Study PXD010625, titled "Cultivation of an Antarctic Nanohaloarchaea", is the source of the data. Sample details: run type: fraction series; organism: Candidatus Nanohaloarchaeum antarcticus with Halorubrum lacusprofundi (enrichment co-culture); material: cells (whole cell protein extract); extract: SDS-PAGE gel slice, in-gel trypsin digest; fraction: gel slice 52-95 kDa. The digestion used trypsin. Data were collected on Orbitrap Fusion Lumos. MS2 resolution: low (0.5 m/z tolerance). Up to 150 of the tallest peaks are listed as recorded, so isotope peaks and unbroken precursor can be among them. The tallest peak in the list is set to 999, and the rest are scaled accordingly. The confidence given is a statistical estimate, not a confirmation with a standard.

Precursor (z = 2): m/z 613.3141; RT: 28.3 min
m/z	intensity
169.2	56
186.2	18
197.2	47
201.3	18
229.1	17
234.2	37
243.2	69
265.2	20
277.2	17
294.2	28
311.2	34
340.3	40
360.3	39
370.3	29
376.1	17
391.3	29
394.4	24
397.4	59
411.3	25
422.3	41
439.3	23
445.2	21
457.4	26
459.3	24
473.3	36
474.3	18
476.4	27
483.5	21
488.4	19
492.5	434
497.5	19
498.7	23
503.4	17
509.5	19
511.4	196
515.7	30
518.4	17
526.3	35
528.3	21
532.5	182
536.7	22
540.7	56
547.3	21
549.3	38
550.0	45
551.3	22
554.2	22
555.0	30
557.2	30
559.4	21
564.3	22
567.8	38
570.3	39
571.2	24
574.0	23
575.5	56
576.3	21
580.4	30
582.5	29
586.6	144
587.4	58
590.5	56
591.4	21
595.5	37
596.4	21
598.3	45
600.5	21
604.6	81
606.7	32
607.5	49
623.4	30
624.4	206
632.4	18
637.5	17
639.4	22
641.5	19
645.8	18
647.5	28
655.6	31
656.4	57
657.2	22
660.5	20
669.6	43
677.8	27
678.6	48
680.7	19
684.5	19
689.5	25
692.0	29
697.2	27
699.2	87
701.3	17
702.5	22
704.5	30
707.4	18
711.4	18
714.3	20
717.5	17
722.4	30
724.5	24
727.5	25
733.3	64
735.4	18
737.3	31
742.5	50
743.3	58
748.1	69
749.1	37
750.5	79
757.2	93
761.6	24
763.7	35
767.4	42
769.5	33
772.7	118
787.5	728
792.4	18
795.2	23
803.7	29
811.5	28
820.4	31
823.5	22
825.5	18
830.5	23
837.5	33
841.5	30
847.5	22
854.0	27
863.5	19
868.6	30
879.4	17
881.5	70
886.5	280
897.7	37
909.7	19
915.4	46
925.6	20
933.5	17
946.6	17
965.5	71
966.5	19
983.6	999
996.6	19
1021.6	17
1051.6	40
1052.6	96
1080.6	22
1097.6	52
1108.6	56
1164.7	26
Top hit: GANPVYLNYSK
Match probability: 99%
Theoretical neutral mass: 1224.6139 Da
Error: -0.2 ppm
Intensity explained: 43%
Observed mass: 1224.614 Da
Order taken from the database: G1-A2, S10-K11
Fragment annotation: {"983.6": "y8", "787.5": "y6", "492.5": "y8++", "886.5": "y7", "624.4": "y5", "511.4": "y4", "604.6": "prec-H2O++", "243.2": "b3", "397.4": "y3", "1097.6": "y9", "422.3": "b5-NH3", "340.3": "b4", "234.2": "y2", "769.5": "y6-H2O", "811.5": "b8-H2O", "439.3": "b5", "1080.6": "y9-NH3"}